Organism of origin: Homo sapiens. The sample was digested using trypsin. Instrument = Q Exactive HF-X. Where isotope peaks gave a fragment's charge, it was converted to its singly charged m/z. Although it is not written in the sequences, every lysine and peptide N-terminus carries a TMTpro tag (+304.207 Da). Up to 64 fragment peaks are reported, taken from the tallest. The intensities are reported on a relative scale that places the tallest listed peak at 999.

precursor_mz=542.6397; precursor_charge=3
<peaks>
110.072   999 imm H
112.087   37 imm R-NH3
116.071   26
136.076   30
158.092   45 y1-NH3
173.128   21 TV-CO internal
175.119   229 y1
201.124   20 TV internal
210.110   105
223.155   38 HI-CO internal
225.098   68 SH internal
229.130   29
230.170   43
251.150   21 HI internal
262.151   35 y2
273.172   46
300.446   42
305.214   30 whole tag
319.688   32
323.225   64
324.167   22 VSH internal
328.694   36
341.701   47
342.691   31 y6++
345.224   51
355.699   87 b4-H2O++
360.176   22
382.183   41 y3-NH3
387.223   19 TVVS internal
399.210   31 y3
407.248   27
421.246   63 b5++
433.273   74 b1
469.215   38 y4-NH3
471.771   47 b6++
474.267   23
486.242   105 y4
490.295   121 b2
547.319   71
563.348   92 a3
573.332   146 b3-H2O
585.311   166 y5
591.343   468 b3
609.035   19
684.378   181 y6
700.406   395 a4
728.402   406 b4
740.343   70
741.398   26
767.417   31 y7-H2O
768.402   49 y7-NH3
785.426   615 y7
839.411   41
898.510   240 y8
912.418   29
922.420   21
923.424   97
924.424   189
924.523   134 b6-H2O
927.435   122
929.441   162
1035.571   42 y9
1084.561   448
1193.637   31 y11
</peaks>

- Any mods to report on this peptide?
  No reportable modification.

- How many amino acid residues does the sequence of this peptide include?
  12 residues.

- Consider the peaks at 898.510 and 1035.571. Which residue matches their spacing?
  The separation is 137.061, consistent with histidine (H) at residue mass 137.059.

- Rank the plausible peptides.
  QGTHITVVSHSR (prob. 99%)